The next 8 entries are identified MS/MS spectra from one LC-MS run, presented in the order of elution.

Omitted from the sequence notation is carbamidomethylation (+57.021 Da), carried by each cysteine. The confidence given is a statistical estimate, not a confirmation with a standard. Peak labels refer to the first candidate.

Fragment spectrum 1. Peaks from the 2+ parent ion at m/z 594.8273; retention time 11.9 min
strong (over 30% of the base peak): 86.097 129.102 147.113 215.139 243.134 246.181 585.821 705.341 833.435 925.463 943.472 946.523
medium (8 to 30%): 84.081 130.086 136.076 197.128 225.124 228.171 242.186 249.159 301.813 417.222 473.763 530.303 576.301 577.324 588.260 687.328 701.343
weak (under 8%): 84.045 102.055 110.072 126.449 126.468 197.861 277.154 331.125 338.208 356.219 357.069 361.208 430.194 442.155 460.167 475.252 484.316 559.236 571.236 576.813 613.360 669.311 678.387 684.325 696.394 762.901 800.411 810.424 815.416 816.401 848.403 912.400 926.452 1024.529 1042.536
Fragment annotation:
246.181	y2
129.102	y1-H2O
147.113	y1
833.435	y7
705.341	y6
215.139	a2
243.134	b2
585.821	parent-H2O^2
943.472	b8
946.523	y8
925.463	b8-H2O
86.097	imm L/I
130.086	y1-NH3
84.081	imm K-NH3
576.301	y5
473.763	y8^2
242.186	int LK
687.328	y6-H2O
417.222	y7^2
530.303	y9^2
225.124	b2-H2O
228.171	y2-H2O
1042.536	b9
475.252	y4
102.055	a1
361.208	y3
460.167	int ETND
356.219	b3
613.360	b5
815.416	y7-H2O
696.394	b6-H2O
484.316	b4
926.452	b8-NH3
338.208	b3-H2O
331.125	int TND
1024.529	b9-H2O
84.045	imm E-H2O
816.401	y7-NH3
430.194	int TNDV
Leading candidate: ELLKETNDVK (confidence 0.99)

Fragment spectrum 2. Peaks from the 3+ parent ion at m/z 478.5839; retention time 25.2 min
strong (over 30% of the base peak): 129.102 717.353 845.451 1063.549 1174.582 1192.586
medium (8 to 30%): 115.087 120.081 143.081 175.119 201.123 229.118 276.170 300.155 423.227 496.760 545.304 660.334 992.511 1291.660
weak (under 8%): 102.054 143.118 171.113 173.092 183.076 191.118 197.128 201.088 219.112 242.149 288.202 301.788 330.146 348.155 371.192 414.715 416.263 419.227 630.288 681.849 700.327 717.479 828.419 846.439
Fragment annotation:
717.353	y6
1063.549	y9
1192.586	y10
1174.582	y10-H2O
845.451	y7
115.087	a2
1291.660	y11
143.081	b2
423.227	y7^2
545.304	y4
992.511	y8
229.118	int VE
120.081	imm F
201.123	int VE-CO
300.155	int AVE
496.760	y8^2
276.170	int FK
175.119	y1
660.334	y5
143.118	int AV-CO
191.118	int AF-CO
201.088	int EA
171.113	int AV
681.849	y12^2
416.263	y3
414.715	y7-NH3^2
242.149	b3
173.092	int EA-CO
102.054	imm E
288.202	y2
371.192	b4
183.076	int EA-H2O
348.155	int EAF
700.327	y6-NH3
828.419	y7-NH3
330.146	int EAF-H2O
219.112	int AF
Leading candidate: AAVEAFKGDEQLR (confidence 0.99)

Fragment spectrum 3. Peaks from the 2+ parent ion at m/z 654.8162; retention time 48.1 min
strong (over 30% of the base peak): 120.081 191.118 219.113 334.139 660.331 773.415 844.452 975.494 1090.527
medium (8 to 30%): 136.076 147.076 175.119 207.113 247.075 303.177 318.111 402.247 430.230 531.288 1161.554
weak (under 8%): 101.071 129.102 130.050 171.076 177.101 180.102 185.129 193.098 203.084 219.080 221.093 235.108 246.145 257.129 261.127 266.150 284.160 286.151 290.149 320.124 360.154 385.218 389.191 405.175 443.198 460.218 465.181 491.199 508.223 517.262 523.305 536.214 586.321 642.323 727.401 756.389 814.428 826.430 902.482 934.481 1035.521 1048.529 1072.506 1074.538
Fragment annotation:
844.452	y7
773.415	y6
120.081	imm F
334.139	b3
1090.527	y9
660.331	y5
191.118	a2
975.494	y8
219.113	b2
531.288	y4
318.111	int ADM
175.119	y1
1161.554	y10
402.247	y3
247.075	int DM
303.177	y2
219.080	int DM-CO
286.151	y2-NH3
203.084	int MA
642.323	y5-H2O
536.214	b5
465.181	b4
756.389	y6-NH3
1072.506	y9-H2O
508.223	a5
185.129	int AL
385.218	y3-NH3
101.071	imm Q
Leading candidate: FADMALEEVQR (confidence 0.99)

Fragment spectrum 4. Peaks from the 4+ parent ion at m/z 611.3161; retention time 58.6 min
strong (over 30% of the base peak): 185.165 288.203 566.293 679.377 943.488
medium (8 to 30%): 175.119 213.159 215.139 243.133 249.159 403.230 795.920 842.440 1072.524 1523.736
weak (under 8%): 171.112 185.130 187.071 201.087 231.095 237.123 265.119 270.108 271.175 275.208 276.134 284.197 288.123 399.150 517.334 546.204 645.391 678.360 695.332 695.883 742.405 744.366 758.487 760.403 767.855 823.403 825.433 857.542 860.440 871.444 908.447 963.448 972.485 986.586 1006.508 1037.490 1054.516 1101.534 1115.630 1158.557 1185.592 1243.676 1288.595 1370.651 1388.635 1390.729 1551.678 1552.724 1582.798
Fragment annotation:
288.203	y2
566.293	y4
185.165	a2
679.377	y5
943.488	y7
842.440	y6
213.159	b2
403.230	y3
1072.524	y8
175.119	y1
237.123	int TY-CO
271.175	y2-NH3
1054.516	y8-H2O
187.071	int AD
231.095	int TE
265.119	int TY
1582.798	b14-H2O
284.197	b3
171.112	int VA
Leading candidate: LVADTEEKKNELETYIYDLR (confidence 0.99)
Another precursor seems to contribute: LEAEFQEEVLQLEKK (3+, m/z 611.66): b2 243.133, y2 275.208, y4 517.334, y5 645.391, y7 857.542, y8 986.586, y9 1115.630

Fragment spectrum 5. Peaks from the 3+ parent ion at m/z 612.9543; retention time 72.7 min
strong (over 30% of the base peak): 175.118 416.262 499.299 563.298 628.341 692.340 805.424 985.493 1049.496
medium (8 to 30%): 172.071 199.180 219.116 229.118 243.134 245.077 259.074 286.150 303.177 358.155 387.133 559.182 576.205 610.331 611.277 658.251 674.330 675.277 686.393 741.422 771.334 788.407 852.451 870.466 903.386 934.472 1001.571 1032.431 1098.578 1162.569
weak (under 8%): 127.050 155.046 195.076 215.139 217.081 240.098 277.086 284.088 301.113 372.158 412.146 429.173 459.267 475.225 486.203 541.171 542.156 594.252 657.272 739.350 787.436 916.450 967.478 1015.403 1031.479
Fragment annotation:
692.340	y5
628.341	y5-CH4SO
985.493	y8-CH4SO
563.298	y4
1049.496	y8
805.424	y6
499.299	y4-CH4SO
175.118	y1
416.262	y3
303.177	y2
741.422	y6-CH4SO
675.277	b6
245.077	int DE
658.251	b6-NH3
576.205	b5
934.472	y7
1032.431	b9
674.330	y5-H2O
559.182	b5-NH3
870.466	y7-CH4SO
229.118	int LD
259.074	int EM[+15.9949]-H2O
172.071	b2
771.334	b7-NH3
788.407	y6-NH3
903.386	b8
611.277	b6-CH4SO
1098.578	y9-CH4SO
286.150	y2-NH3
1162.569	y9
243.134	int EL
215.139	int EL-CO
217.081	int DE-CO
155.046	b2-NH3
1031.479	y8-H2O
916.450	y7-H2O
301.113	b3
657.272	b6-H2O
277.086	int EM[+15.9949]
429.173	b4
1015.403	b9-NH3
475.225	int M[+15.9949]VLD
284.088	b3-NH3
412.146	b4-NH3
Leading candidate: GNEQM[+15.9949]VLDELEM[+15.9949]LQR (confidence 0.99)

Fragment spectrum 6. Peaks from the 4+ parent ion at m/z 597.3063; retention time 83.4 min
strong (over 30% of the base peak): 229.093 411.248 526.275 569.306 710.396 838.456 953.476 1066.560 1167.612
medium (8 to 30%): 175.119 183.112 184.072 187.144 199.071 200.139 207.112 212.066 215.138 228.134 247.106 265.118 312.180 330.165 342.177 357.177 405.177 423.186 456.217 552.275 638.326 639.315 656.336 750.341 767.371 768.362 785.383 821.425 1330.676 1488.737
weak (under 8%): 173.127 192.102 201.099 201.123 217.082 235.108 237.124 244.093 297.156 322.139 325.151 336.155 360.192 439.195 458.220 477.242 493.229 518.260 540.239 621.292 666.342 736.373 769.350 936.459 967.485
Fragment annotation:
953.476	y8
1066.560	y9
710.396	y6
1167.612	y10
838.456	y7
526.275	y4
229.093	b2
411.248	y3
569.306	b5
175.119	y1
785.383	b7
342.177	b3
312.180	y2
768.362	b7-NH3
187.144	int TL-CO
1330.676	y11
821.425	y7-NH3
228.134	int NI
552.275	b5-NH3
767.371	b7-H2O
212.066	b2-NH3
456.217	b4
330.165	int LSE
265.118	int YT
207.112	int AY-CO
357.177	int LDQ
247.106	int YT-H2O
1488.737	y13
215.138	int TL
200.139	int NI-CO
423.186	int SAYT
638.326	b6-H2O
656.336	b6
199.071	int SE-H2O
183.112	int LS-H2O
639.315	b6-NH3
237.124	int YT-CO
439.195	b4-NH3
244.093	int DQ
217.082	int SE
325.151	b3-NH3
336.155	int AYT
322.139	int SAY
477.242	y8^2
736.373	y13-NH3^2
936.459	y8-NH3
235.108	int AY
201.123	int LS
493.229	int YTLD
173.127	int LS-CO
201.099	a2
967.485	b9-H2O
Leading candidate: NNINLSELSAYTLDQIADVHR (confidence 0.99)

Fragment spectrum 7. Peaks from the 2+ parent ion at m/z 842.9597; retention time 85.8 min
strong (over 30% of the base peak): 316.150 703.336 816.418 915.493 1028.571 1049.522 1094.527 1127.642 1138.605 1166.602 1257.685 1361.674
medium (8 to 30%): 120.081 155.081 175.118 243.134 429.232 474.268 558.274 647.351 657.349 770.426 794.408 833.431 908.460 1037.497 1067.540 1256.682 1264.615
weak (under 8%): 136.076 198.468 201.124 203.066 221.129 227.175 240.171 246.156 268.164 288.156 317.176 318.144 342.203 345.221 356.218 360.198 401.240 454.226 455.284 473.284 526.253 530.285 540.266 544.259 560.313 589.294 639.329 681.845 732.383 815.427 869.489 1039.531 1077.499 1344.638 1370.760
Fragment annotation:
1028.571	y9
915.493	y8
816.418	y7
316.150	b3
703.336	y6
1127.642	y10
1257.685	y11 M+1
1256.682	y11
657.349	b6
558.274	b5
474.268	y4
429.232	b4
175.118	y1
770.426	b7
243.134	int LE
540.266	b5-H2O
342.203	int DLL
356.218	int LLE
530.285	a5
455.284	int LLEV
345.221	y3
639.329	b6-H2O
288.156	a3
227.175	int LL
246.156	y2
589.294	y5
869.489	b8
203.066	b2
401.240	a4
Leading candidate: SDLLEVIVINDEVAR (confidence 0.99)
Another precursor seems to contribute: SMRPFLTFSVPGIGENFSSLANR (3+, m/z 843.10): y3 360.198, y4 473.284, y5 560.313, b6 732.383, y7 794.408, b7 833.431, y8 908.460, y9 1037.497, y10 1094.527, b10 1166.602, y13 1361.674

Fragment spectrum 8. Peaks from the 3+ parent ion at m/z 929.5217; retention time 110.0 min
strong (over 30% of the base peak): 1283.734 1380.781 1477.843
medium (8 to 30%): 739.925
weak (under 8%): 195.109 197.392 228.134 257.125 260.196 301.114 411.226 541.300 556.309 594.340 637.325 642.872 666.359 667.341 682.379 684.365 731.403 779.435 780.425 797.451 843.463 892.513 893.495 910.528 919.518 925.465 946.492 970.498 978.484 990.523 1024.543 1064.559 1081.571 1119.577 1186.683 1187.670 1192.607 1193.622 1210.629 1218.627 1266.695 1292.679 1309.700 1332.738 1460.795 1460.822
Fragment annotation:
1477.843	y14
1283.734	y12
1380.781	y13
797.451	b7
780.425	b7-NH3
1210.629	b11
1193.622	b11-NH3
1186.683	y11
910.528	b8
1266.695	y12-NH3
684.365	b6
667.341	b6-NH3
779.435	b7-H2O
228.134	b2
919.518	y8
260.196	y2
1064.559	b10-NH3
301.114	int NGE
1309.700	b12
257.125	int QQ
556.309	b5
1292.679	b12-NH3
892.513	b8-H2O
411.226	b4-NH3
1460.822	y14-NH3
666.359	b6-H2O
682.379	y13-NH3^2
893.495	b8-NH3
Leading candidate: QVTVQQILNGEVPPPPAVNGLFEVLK (confidence 0.90)

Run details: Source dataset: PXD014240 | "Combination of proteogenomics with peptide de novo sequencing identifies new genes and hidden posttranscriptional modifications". Taxon: Sordaria macrospora. Conditions of this sample: strain: R19027 (wild type); genotype: wild type; genome: PRJNA391581; material: mycelium; time: 7 days; medium: BMM liquid medium; method: trypsin digestion, pH 8. Proteins were subjected to digestion with trypsin.